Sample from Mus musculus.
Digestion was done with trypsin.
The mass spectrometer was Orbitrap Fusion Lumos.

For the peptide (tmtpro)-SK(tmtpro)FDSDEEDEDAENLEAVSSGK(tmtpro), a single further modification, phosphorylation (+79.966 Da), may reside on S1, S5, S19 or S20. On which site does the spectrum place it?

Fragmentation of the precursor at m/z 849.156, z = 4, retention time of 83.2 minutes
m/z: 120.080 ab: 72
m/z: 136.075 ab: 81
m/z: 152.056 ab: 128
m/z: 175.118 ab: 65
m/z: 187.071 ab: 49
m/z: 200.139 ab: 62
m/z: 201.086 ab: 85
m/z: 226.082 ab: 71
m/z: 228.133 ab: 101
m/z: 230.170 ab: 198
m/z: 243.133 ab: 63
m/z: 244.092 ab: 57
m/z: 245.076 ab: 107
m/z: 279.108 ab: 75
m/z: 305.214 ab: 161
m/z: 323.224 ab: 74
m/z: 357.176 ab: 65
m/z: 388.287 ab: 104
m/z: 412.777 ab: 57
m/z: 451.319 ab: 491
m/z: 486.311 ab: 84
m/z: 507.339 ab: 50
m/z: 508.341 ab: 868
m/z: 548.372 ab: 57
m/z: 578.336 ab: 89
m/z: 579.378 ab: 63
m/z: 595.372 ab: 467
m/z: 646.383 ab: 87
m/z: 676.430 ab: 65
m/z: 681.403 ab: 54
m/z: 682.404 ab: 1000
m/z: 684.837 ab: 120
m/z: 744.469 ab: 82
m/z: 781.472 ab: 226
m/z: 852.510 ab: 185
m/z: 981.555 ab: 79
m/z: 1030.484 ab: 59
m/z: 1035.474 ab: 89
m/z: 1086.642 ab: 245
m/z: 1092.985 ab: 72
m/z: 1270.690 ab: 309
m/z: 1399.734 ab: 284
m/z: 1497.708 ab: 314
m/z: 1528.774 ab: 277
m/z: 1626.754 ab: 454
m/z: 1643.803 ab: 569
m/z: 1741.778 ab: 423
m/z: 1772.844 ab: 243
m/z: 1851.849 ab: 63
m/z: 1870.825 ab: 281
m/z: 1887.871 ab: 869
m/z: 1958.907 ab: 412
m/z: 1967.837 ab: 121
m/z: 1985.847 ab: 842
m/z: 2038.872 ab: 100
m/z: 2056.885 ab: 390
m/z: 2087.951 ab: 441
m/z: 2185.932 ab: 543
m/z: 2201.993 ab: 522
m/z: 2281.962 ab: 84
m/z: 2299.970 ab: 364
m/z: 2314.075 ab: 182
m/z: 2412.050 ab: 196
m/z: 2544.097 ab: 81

Looking at b2^2+ at 412.777, b3^2+ at 486.311 and b4 at 1086.642, the match is with S5, not with S1. Checked against y4 at 682.404, b11 at 1985.847 and b13 at 2185.932: S5 fits, no fit for S19. Evidence: y4 at 682.404, b11 at 1985.847 and b13 at 2185.932. Fits S5. Does not fit S20. Modification site S5, peptide (tmtpro)-SK(tmtpro)FDS(ph)DEEDEDAENLEAVSSGK(tmtpro).

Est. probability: 99%
Matched peaks:
y4 682.404
b11-H3PO4 1887.871
y2 508.341
b11 1985.847
b9-H3PO4 1643.803
b13 2185.932
b14-H3PO4 2201.993
y1 451.319
y3 595.372
b8 1626.754
b13-H3PO4 2087.951
b9 1741.778
b12-H3PO4 1958.907
b12 2056.885
b14 2299.970
b7 1497.708
b6-H3PO4 1270.690
b7-H3PO4 1399.734
b10 1870.825
b8-H3PO4 1528.774
b4 1086.642
b10-H3PO4 1772.844
y5 781.472
y6 852.510
intact tag 305.214
b11-H2O 1967.837
b6^2+ 684.837
internal DE 245.076
internal NL 228.133
b12-H2O 2038.872
internal AE 201.086
b14-H2O 2281.962
b3^2+ 486.311
y7 981.555
F immonium 120.080
internal EN-H2O 226.082
internal ENL 357.176
internal LE 243.133
internal NL-CO 200.139
b2^2+ 412.777
internal EN 244.092
internal DA 187.071